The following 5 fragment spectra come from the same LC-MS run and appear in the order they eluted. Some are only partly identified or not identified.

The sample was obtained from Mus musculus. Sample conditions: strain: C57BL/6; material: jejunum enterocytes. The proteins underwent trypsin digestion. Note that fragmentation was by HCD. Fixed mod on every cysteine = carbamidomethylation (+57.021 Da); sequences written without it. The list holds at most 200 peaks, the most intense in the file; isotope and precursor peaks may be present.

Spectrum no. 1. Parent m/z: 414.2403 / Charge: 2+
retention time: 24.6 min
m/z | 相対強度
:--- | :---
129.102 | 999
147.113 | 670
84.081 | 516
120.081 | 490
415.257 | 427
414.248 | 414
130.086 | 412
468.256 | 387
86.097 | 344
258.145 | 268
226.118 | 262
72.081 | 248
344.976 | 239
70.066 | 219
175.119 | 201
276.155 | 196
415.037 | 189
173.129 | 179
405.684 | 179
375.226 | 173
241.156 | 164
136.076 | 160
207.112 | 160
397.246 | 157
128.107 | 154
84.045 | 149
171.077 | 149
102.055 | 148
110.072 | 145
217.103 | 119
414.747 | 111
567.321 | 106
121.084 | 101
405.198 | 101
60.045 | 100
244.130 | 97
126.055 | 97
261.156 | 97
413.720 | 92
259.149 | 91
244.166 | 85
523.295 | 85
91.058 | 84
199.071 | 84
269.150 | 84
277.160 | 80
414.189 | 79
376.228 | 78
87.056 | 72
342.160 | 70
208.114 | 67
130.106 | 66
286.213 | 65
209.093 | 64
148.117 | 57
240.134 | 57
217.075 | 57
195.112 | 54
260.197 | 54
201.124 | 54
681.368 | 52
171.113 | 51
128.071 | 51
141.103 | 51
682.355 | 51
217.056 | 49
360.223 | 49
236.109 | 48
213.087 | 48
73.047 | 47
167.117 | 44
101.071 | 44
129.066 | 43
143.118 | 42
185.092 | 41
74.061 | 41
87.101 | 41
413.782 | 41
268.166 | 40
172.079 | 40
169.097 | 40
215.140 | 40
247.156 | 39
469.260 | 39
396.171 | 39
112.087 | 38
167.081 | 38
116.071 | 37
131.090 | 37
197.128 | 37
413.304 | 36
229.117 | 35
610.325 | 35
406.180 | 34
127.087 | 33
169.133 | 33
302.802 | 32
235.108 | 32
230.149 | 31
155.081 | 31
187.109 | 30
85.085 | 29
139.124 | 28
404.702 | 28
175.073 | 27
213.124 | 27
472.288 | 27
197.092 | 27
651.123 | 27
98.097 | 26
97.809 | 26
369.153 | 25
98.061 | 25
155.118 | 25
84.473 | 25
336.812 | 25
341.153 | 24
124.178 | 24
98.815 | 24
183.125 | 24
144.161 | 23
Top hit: [Delta:H(2)C(2)]-RGLDVNK
Conf.: 80%
Runners-up: something unlisted 20%
Peaks accounted for: 147.113 y1, 261.156 y2, 360.223 y3, 183.125 b1, 468.256 b4, 567.321 b5, 681.368 b6, 129.102 y1-H2O, 130.086 y1-NH3, 244.130 y2-NH3, 226.118 b4-NH3²⁺, 72.081 V immonium, 84.081 K-NH3 immonium, 86.097 L/I immonium, 87.056 N immonium, 112.087 R-NH3 immonium, 85.085 K-NH3 immonium M+1, 87.101 L/I immonium M+1, 130.106 y1-H2O M+1, 131.090 y1-NH3 M+1, 148.117 y1 M+1, 469.260 b4 M+1

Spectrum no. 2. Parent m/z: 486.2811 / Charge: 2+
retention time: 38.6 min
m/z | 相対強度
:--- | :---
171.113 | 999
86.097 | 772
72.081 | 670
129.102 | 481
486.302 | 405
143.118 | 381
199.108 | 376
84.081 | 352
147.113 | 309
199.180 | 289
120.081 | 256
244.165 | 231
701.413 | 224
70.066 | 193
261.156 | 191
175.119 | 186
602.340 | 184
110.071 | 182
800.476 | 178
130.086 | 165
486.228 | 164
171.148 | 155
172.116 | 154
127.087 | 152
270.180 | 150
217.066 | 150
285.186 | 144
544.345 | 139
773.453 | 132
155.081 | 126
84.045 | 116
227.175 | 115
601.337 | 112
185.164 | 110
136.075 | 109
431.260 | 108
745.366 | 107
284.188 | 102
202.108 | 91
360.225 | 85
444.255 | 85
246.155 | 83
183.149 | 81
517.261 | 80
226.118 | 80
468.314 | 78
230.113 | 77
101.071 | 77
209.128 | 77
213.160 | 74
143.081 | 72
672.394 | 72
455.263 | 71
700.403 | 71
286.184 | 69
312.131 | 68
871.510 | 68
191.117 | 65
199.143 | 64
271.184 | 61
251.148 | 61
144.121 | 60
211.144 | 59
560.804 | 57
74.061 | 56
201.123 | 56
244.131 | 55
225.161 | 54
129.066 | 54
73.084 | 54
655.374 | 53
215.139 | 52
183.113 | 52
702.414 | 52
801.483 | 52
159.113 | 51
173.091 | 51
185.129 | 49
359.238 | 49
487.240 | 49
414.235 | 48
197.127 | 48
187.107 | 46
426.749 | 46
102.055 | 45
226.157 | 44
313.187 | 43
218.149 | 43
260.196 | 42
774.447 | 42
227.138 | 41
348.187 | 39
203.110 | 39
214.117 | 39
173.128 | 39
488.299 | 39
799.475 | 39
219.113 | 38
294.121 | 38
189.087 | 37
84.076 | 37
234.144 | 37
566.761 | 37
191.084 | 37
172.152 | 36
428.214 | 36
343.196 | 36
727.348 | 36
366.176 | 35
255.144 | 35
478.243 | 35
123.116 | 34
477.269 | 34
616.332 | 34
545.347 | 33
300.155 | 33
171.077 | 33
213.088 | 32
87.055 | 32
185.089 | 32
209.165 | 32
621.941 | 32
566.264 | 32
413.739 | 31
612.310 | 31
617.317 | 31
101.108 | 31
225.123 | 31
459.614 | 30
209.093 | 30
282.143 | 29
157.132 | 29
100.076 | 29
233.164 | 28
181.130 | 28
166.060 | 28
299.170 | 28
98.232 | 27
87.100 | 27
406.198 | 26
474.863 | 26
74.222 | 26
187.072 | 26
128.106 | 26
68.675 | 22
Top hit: [Delta:H(2)C(2)]-TATQLAVNK
Conf.: 75%
Runners-up: something unlisted 25%
Peaks accounted for: 147.113 y1, 261.156 y2, 360.225 y3, 431.260 y4, 544.345 y5, 773.453 y7, 199.108 b2, 300.155 b3, 428.214 b4, 129.102 y1-H2O, 130.086 y1-NH3, 244.131 y2-NH3, 343.196 y3-NH3, 414.235 y4-NH3, 655.374 y6-NH3, 413.739 y8-H2O²⁺, 282.143 b3-H2O, 100.076 a1, 171.113 a2, 477.269 p-H2O²⁺, 313.187 QLA internal, 72.081 V immonium, 74.061 T immonium, 84.045 Q-NH3 immonium, 84.081 K-NH3 immonium, 86.097 L/I immonium, 87.055 N immonium, 101.071 Q immonium, 101.108 K immonium, 73.084 V immonium M+1, 87.100 L/I immonium M+1, 172.116 a2 M+1, 545.347 y5 M+1

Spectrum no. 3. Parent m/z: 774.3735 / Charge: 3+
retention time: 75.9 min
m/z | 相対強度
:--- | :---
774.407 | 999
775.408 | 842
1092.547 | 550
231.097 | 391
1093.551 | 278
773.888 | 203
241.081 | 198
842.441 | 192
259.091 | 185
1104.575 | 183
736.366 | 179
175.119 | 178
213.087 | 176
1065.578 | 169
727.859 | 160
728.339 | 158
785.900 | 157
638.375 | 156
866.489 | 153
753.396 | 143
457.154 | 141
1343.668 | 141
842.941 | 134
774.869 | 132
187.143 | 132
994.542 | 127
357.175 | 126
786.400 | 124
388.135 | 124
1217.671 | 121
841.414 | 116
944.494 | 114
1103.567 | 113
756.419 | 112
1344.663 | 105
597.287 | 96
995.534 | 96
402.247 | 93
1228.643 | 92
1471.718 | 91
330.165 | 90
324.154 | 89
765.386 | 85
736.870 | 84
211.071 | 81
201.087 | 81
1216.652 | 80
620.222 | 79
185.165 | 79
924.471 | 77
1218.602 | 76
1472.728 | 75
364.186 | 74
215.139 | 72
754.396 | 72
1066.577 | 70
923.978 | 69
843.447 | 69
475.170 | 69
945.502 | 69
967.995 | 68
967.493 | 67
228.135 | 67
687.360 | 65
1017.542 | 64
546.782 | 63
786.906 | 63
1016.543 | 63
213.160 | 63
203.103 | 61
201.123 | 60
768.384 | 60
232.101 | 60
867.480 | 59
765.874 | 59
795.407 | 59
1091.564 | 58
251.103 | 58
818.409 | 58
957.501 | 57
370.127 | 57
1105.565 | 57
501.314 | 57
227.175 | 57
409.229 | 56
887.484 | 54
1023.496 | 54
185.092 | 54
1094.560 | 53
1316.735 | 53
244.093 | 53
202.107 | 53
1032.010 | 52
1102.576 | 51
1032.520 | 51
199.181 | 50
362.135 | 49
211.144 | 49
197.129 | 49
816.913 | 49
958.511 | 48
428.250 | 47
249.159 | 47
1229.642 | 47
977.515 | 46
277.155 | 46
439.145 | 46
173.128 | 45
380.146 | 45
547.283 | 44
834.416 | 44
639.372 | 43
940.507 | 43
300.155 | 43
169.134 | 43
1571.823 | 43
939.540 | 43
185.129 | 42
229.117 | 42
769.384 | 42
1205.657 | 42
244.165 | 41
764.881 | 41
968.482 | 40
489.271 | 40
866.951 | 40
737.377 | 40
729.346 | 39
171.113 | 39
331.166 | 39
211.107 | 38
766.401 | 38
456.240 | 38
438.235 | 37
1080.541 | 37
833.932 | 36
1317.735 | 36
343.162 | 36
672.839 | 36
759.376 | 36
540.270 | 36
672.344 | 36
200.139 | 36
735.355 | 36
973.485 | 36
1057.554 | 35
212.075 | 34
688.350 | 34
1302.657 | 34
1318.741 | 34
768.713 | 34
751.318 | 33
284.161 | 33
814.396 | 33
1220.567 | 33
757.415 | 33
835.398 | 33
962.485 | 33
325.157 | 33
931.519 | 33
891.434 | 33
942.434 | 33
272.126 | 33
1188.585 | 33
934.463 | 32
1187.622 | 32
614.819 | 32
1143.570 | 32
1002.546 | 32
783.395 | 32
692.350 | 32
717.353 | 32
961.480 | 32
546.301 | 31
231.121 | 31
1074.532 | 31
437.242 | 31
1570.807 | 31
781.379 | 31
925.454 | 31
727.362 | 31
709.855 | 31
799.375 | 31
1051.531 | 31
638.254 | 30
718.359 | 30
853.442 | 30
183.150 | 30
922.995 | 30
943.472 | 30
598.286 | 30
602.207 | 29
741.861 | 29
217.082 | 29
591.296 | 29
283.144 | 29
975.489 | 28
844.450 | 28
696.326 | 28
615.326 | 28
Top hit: [Acetyl]-SEESYLVQDYAQLDHVQVR
Conf.: 90%
Modifications: acetylation on the N-terminus; Molecular formula: C101H153N27O36; Precursor error: +0.7 ppm; Order taken from the database: S1-E2, Q17-V18
Peaks accounted for: 175.119 y1, 402.247 y3, 501.314 y4, 638.375 y5, 753.396 y6, 866.489 y7, 994.542 y8, 1065.578 y9, 1228.643 y10, 614.819 y10²⁺, 1343.668 y11, 672.344 y11²⁺, 1471.718 y12, 736.366 y12²⁺, 1570.807 y13, 785.900 y13²⁺, 842.441 y14²⁺, 923.978 y15²⁺, 967.493 y16²⁺, 1032.010 y17²⁺, 259.091 b2, 388.135 b3, 475.170 b4, 751.318 b6, 977.515 y8-NH3, 727.362 y12-H2O²⁺, 727.859 y12-NH3²⁺, 833.932 y14-NH3²⁺, 1023.496 y17-NH3²⁺, 241.081 b2-H2O, 370.127 b3-H2O, 457.154 b4-H2O, 620.222 b5-H2O, 231.097 a2, 185.165 LV-CO internal, 200.139 VQ-CO internal, 201.123 LD-CO internal, 213.160 LV internal, 217.082 ES internal, 228.135 VQ internal, 229.117 LD internal, 244.093 QD internal, 249.159 YL-CO internal, 251.103 SY internal, 277.155 YL internal, 343.162 VQD internal, 357.175 QLD internal, 362.135 ESY-H2O internal, 364.186 SYL internal, 380.146 ESY internal, 232.101 a2 M+1, 615.326 y10²⁺ M+1, 639.372 y5 M+1, 736.870 y12²⁺ M+1, 737.377 y12²⁺ M+2, 754.396 y6 M+1, 786.400 y13²⁺ M+1, 786.906 y13²⁺ M+2, 842.941 y14²⁺ M+1, 843.447 y14²⁺ M+2, 967.995 y16²⁺ M+1, 1032.520 y17²⁺ M+1, 1066.577 y9 M+1, 1229.642 y10 M+1, 1344.663 y11 M+1, 1472.728 y12 M+1, 1571.823 y13 M+1

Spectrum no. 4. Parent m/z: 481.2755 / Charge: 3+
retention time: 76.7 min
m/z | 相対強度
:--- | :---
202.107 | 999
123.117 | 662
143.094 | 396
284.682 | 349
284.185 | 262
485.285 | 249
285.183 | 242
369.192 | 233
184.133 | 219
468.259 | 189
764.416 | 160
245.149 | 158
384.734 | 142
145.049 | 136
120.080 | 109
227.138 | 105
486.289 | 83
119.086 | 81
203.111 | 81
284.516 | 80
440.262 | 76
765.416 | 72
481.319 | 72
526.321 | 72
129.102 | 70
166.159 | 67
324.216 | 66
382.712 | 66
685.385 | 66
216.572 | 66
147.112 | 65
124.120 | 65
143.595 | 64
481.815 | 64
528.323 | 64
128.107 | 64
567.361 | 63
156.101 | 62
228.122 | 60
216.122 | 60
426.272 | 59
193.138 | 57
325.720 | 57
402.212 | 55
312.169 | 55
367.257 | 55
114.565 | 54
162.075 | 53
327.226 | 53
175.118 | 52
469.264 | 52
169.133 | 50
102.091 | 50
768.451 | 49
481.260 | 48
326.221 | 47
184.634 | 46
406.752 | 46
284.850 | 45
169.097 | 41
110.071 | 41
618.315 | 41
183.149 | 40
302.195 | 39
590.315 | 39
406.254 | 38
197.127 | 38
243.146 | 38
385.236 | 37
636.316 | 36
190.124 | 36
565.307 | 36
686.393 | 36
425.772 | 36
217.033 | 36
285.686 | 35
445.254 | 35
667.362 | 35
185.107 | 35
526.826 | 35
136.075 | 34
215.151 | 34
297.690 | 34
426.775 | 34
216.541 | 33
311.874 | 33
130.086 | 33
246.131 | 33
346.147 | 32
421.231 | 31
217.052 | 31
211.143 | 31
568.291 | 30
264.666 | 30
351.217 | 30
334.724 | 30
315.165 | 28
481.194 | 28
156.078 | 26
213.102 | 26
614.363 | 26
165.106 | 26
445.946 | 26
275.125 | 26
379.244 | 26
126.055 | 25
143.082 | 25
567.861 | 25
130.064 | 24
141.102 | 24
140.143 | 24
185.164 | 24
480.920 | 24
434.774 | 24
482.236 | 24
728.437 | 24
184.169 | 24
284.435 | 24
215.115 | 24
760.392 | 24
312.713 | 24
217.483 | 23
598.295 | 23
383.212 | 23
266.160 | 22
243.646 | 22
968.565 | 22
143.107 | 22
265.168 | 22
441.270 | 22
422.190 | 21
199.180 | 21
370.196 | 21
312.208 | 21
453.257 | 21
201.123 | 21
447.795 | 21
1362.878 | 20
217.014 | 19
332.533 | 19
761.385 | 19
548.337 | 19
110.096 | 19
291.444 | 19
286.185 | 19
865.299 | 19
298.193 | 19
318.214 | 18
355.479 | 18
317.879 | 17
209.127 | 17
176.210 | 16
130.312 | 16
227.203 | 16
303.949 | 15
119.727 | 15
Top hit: [Delta:H(2)C(2)]-VWGVPIPVFHHK
Conf.: 40%
Runners-up: something unlisted 60%
Peaks accounted for: 147.112 y1, 421.231 y3, 568.291 y4, 667.362 y5, 764.416 y6, 382.712 y6²⁺, 312.169 b2, 369.192 b3, 468.259 b4, 565.307 b5, 129.102 y1-H2O, 130.086 y1-NH3, 266.160 y2-H2O, 440.262 a4, 110.071 H immonium, 120.080 F immonium, 370.196 b3 M+1, 383.212 y6²⁺ M+1, 469.264 b4 M+1, 765.416 y6 M+1

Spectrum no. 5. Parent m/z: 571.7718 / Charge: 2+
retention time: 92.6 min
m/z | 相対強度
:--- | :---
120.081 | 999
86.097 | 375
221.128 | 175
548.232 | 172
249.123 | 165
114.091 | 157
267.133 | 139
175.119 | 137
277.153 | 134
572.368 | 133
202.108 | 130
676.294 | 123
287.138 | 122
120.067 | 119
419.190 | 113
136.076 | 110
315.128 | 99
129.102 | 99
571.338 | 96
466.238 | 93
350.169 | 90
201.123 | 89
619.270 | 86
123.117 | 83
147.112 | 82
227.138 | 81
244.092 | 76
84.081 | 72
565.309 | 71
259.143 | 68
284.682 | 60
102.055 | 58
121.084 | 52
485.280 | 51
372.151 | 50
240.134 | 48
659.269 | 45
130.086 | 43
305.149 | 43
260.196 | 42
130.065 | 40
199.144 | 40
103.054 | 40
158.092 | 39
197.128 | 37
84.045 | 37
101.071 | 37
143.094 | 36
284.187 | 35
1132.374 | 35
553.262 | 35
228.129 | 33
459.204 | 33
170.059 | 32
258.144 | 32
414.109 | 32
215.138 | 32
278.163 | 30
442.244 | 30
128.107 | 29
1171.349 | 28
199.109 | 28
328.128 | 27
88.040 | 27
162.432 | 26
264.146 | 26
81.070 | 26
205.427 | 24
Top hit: [Acetyl]-VYNEAGVTFT
Conf.: 90%
Modifications: acetylation on the N-terminus; Molecular formula: C52H75N11O18; Precursor error: -0.1 ppm; Order taken from the database: V1-Y2, V7-T8
Peaks accounted for: 120.067 y1, 267.133 y2, 305.149 b2, 419.190 b3, 548.232 b4, 619.270 b5, 676.294 b6, 102.055 y1-H2O, 249.123 y2-H2O, 350.169 y3-H2O, 287.138 b2-H2O, 659.269 b6-NH3, 114.091 a1, 277.153 a2, 201.123 VT internal, 240.134 GVT-H2O internal, 244.092 NE internal, 258.144 GVT internal, 315.128 NEA internal, 372.151 NEAG internal, 84.045 E-H2O immonium, 120.081 F immonium, 136.076 Y immonium, 121.084 F immonium M+1